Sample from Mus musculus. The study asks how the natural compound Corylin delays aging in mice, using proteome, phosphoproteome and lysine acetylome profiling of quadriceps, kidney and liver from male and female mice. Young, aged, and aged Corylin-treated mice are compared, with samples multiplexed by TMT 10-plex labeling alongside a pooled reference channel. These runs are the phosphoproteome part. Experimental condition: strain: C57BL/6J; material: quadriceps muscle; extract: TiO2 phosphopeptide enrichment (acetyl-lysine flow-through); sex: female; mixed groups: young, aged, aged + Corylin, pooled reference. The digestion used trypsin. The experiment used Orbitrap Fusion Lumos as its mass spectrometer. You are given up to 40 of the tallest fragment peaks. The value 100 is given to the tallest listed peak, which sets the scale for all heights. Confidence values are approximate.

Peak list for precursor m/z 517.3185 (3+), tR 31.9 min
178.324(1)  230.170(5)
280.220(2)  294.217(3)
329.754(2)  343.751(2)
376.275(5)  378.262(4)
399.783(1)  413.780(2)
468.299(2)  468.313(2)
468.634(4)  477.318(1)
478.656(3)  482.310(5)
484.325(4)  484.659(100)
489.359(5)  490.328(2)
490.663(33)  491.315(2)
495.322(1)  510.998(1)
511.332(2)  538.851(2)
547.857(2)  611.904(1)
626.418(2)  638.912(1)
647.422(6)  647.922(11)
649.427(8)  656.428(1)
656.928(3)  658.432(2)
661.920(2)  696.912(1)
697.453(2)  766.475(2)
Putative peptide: (tmt)-K(tmt)VS(ph)AHIK(tmt) - 0.99
PTMs: a TMT 6/10/11-plex tag on the N-terminus, a TMT 6/10/11-plex tag on K1, phosphorylation on S3 and a TMT 6/10/11-plex tag on K7; Monoisotopic mass: 1548.9361 Da; Bond coverage: 6 of 6; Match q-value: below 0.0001; Protein: Caveolae-associated protein 4 (Cavin4, A2AMM0); Organism: Mus musculus
Fragment annotation: 376.275 = y1 | 489.359 = y2 | 626.418 = y3 | 697.453 = y4 | 294.217 = b1 2+ | 343.751 = b2 2+ | 766.475 = y5-H3PO4 | 378.262 = b3-H3PO4 2+ | 413.780 = b4-H3PO4 2+ | 482.310 = b5-H3PO4 2+ | 538.851 = b6-H3PO4 2+ | 484.659 = precursor-H3PO4 3+ | 230.170 = whole tag